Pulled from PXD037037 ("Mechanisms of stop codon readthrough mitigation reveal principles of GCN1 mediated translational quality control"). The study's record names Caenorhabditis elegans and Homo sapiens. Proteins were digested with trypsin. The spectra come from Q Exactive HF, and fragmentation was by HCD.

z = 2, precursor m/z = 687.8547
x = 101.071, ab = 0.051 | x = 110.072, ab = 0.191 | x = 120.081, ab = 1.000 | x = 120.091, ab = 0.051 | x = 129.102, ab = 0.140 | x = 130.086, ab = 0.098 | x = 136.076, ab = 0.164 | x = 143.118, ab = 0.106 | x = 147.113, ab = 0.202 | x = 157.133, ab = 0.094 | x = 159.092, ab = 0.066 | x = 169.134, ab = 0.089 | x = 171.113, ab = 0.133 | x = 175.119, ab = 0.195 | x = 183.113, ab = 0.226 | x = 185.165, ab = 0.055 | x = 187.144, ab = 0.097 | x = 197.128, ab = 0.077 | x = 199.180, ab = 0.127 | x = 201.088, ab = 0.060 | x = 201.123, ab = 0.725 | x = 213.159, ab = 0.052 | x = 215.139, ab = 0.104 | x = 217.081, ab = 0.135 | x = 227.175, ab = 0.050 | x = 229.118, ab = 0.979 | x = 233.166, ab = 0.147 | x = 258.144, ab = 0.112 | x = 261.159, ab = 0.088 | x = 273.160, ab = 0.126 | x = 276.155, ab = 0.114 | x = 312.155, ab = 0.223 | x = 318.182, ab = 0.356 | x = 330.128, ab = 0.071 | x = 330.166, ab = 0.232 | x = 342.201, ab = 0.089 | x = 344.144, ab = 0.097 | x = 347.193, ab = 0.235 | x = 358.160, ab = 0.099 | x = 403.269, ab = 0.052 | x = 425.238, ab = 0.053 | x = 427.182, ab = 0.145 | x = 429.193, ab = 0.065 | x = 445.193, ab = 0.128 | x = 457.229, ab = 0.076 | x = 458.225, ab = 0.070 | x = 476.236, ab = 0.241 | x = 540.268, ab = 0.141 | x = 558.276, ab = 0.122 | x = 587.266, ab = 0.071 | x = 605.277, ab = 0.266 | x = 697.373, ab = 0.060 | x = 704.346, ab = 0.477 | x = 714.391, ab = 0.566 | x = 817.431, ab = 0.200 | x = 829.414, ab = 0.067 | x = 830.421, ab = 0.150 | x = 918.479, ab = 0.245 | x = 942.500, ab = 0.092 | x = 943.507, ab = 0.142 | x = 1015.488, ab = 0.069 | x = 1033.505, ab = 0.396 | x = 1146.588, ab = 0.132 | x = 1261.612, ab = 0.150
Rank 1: IDIDTIVEEAEK - 99%
Mods: none | Molecular formula: C59H99N13O24 | Intensity explained: 57% | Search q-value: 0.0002 | Source protein: Hypoxia up-regulated protein 1 (CELE_T24H7.2, Q22758) | Protein positions: 882-893 | Neutral mass: 1373.695 Da | Residues whose order the peaks leave open: none
Annotated peaks:
x = 101.071, ab = 0.051, id = ? | x = 110.072, ab = 0.191, id = ? | x = 120.081, ab = 1.000, id = ? | x = 120.091, ab = 0.051, id = ? | x = 129.102, ab = 0.140, id = y(1)-H2O | x = 130.086, ab = 0.098, id = y(1)-NH3 | x = 136.076, ab = 0.164, id = ? | x = 143.118, ab = 0.106, id = ? | x = 147.113, ab = 0.202, id = y(1) | x = 157.133, ab = 0.094, id = ? | x = 159.092, ab = 0.066, id = ? | x = 169.134, ab = 0.089, id = ? | x = 171.113, ab = 0.133, id = ? | x = 175.119, ab = 0.195, id = ? | x = 183.113, ab = 0.226, id = ? | x = 185.165, ab = 0.055, id = int. IV-CO | x = 187.144, ab = 0.097, id = int. TI-CO | x = 197.128, ab = 0.077, id = int. TI-H2O | x = 199.180, ab = 0.127, id = ? | x = 201.088, ab = 0.060, id = int. EA | x = 201.123, ab = 0.725, id = a(2) | x = 213.159, ab = 0.052, id = int. IV | x = 215.139, ab = 0.104, id = int. TI | x = 217.081, ab = 0.135, id = int. DT | x = 227.175, ab = 0.050, id = ? | x = 229.118, ab = 0.979, id = b(2) | x = 233.166, ab = 0.147, id = ? | x = 258.144, ab = 0.112, id = y(2)-H2O | x = 261.159, ab = 0.088, id = ? | x = 273.160, ab = 0.126, id = ? | x = 276.155, ab = 0.114, id = y(2) | x = 312.155, ab = 0.223, id = ? | x = 318.182, ab = 0.356, id = ? | x = 330.128, ab = 0.071, id = int. EEA | x = 330.166, ab = 0.232, id = y(3)-NH3 | x = 342.201, ab = 0.089, id = b(3) | x = 344.144, ab = 0.097, id = int. DID | x = 347.193, ab = 0.235, id = y(3) | x = 358.160, ab = 0.099, id = int. VEE | x = 403.269, ab = 0.052, id = ? | x = 425.238, ab = 0.053, id = ? | x = 427.182, ab = 0.145, id = ? | x = 429.193, ab = 0.065, id = ? | x = 445.193, ab = 0.128, id = int. DIDT | x = 457.229, ab = 0.076, id = b(4) | x = 458.225, ab = 0.070, id = y(4)-H2O | x = 476.236, ab = 0.241, id = y(4) | x = 540.268, ab = 0.141, id = b(5)-H2O | x = 558.276, ab = 0.122, id = b(5) | x = 587.266, ab = 0.071, id = y(5)-H2O | x = 605.277, ab = 0.266, id = y(5) | x = 697.373, ab = 0.060, id = ? | x = 704.346, ab = 0.477, id = y(6) | x = 714.391, ab = 0.566, id = ? | x = 817.431, ab = 0.200, id = y(7) | x = 829.414, ab = 0.067, id = ? | x = 830.421, ab = 0.150, id = ? | x = 918.479, ab = 0.245, id = y(8) | x = 942.500, ab = 0.092, id = ? | x = 943.507, ab = 0.142, id = ? | x = 1015.488, ab = 0.069, id = y(9)-H2O | x = 1033.505, ab = 0.396, id = y(9) | x = 1146.588, ab = 0.132, id = y(10) | x = 1261.612, ab = 0.150, id = y(11)
Probable second peptide in the scan: GLFIIDPSQNLR, charge 2, m/z 686.88; its peaks: b(2) 171.113, y(1) 175.119, b(3) 318.182, y(6) 714.391, y(7) 829.414, y(8) 942.500